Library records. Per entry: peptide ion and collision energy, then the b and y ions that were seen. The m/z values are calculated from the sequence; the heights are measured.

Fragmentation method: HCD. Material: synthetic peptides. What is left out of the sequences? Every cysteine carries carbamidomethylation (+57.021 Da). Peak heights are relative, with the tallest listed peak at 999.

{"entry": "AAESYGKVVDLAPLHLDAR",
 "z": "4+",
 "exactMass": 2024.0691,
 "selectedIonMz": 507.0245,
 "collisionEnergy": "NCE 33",
 "mz": [143.081,175.119,246.156,272.124,306.167,361.183,362.709,411.235,446.754,474.267,482.952,501.960,503.296,556.314,560.809,585.325,610.343,611.326,628.339,659.878,707.336,724.410,752.436,806.404,821.463,877.483,892.500,1005.584,1120.611,1133.584,1219.679],
 "intensity": [410,70,829,30,440,120,60,799,210,270,20,70,100,20,120,110,100,500,80,70,20,180,40,50,999,20,180,70,90,20,20],
 "assignment": ["b2","y1","y2","b3","y5(2+)","y3","y6(2+)","y7(2+)","y8(2+)","y4","y13(3+)","y14(3+)","y9(2+)","y15(3+)","y10(2+)","y16(3+)","y11(2+)","y5","y17(3+)","y12(2+)","b7","y6","y14(2+)","b8","y7","y16(2+)","y8","y9","y10","b11","y11"]}

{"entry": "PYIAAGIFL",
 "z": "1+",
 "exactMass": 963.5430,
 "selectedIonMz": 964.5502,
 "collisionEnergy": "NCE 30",
 "mz": [132.102,261.123,279.170,374.207,445.245,516.282,573.303,686.387,833.456],
 "intensity": [80,999,180,749,460,220,879,220,90],
 "assignment": ["y1","b2","y2","b3","b4","b5","b6","b7","b8"]}

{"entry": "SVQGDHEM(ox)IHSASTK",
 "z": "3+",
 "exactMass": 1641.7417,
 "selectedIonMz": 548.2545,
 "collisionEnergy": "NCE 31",
 "mz": [147.113,187.108,248.160,315.166,315.664,335.193,372.206,406.230,445.724,493.262,510.245,575.751,578.774,619.267,624.274,630.321,636.288,654.786,664.799,698.302,728.828,743.405,778.362,890.440,900.352,1013.436,1019.483],
 "intensity": [175,614,123,105,88,175,18,123,18,386,18,53,403,35,70,245,123,35,999,35,543,88,35,70,35,35,70],
 "assignment": ["y1","b2","y2","b3","y6(2+)","y3","y7(2+)","y4","y8(2+)","y5","y9(2+)","b10(2+)","y10(2+)","b11(2+)","b6","y6","y11(2+)","b12(2+)","y12(2+)","b13(2+)","y13(2+)","y7","y14(2+)","y8","b8","b9","y9"]}

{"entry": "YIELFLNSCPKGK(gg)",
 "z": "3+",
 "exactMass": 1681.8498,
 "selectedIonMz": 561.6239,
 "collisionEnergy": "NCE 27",
 "mz": [261.156,277.155,318.177,352.181,395.697,406.197,446.272,452.719,509.261,519.281,543.325,582.795,639.337,666.350,703.356,703.858,760.401,779.434,790.388,893.477,904.431,980.509,1017.515,1164.583],
 "intensity": [290,819,150,50,50,500,40,100,190,190,999,400,310,280,360,430,80,80,579,40,749,40,290,110],
 "assignment": ["y1","b2","y2","y5(2+)","y6(2+)","b3","y3","y7(2+)","y8(2+)","b4","y4","y9(2+)","y10(2+)","b5","y5","y11(2+)","y12(2+)","b6","y6","b7","y7","b8","y8","y9"]}

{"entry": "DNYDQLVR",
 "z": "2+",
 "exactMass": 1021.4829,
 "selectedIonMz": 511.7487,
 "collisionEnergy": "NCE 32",
 "mz": [175.119,230.077,274.187,387.271,393.140,397.214,508.167,515.330,630.357,793.420],
 "intensity": [430,579,310,350,30,20,40,829,999,869],
 "assignment": ["y1","b2","y2","y3","b3","y6(2+)","b4","y4","y5","y6"]}

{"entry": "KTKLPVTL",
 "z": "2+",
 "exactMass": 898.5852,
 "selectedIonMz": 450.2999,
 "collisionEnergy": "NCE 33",
 "mz": [132.102,230.150,233.150,284.694,334.229,358.245,384.753,429.271,471.329,542.355,568.382,667.450,670.450,768.498,771.497],
 "intensity": [310,90,999,130,80,60,100,260,230,50,20,330,70,120,150],
 "assignment": ["y1","b2","y2","b5(2+)","b6(2+)","b3","b7(2+)","y4","b4","y5","b5","b6","y6","b7","y7"]}

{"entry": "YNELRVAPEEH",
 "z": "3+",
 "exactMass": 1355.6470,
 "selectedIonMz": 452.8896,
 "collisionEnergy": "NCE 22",
 "mz": [156.077,256.111,278.114,285.119,291.630,338.674,388.208,407.156,414.162,419.214,423.727,475.756,511.215,536.775,540.278,582.252,597.299,676.341,681.320,775.410,846.447],
 "intensity": [110,110,150,60,20,40,50,30,10,60,120,210,430,20,709,40,999,20,20,20,20],
 "assignment": ["y1","y4(2+)","b2","y2","y5(2+)","b5(2+)","b6(2+)","b3","y3","y7(2+)","b7(2+)","y8(2+)","y4","b9(2+)","y9(2+)","y5","y10(2+)","b5","y6","b6","b7"]}